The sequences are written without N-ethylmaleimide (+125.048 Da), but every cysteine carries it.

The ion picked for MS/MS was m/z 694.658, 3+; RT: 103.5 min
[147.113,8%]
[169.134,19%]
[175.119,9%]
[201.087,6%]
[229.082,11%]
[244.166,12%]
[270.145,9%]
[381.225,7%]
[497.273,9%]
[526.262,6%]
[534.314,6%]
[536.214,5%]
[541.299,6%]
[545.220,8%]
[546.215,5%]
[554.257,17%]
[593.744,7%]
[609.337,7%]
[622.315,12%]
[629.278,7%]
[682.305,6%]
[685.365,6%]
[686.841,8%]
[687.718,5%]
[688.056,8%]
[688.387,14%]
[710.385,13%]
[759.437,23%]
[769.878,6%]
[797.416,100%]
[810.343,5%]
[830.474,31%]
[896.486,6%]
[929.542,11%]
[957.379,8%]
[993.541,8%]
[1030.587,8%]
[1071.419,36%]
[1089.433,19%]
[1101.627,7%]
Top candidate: EGEEVHFM(ox)NPVSTVEHPK
Reliability: 99%
Calculated mass: 2080.9524 Da | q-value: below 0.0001 | Protein: Dynein heavy chain, cytoplasmic (Dhc64C, P37276) | Species: Drosophila melanogaster | Order not shown by the fragments: E1-V5, H6-N9, V14-E15
Peak assignments: 797.416 y7, 1071.419 b9-H2O, 1089.433 b9, 710.385 y6, 244.166 y2, 497.273 y9²⁺, 147.113 y1, 545.220 b9²⁺, 993.541 y9, 957.379 b8-H2O, 593.744 b10²⁺, 609.337 y5, 381.225 y3, 896.486 y8, 769.878 y13²⁺, 810.343 b7-H2O, 546.215 internal HFM(ox)N, 536.214 b9-H2O²⁺
Likely also present: TSVATVAGGAVVGATK, 2+, precursor 694.89. Ions: 759.437 y9, 830.474 y10, 929.542 y11, 1030.587 y12, 1101.627 y13

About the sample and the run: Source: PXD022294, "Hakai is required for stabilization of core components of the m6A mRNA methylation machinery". Sample from Drosophila melanogaster. Sample details: strain: S2R+; material: cells; genotype: control knockdown (lacZ dsRNA). Enzymatic digestion was performed using trypsin. Precursors were fragmented using HCD; instrument: Q Exactive Plus.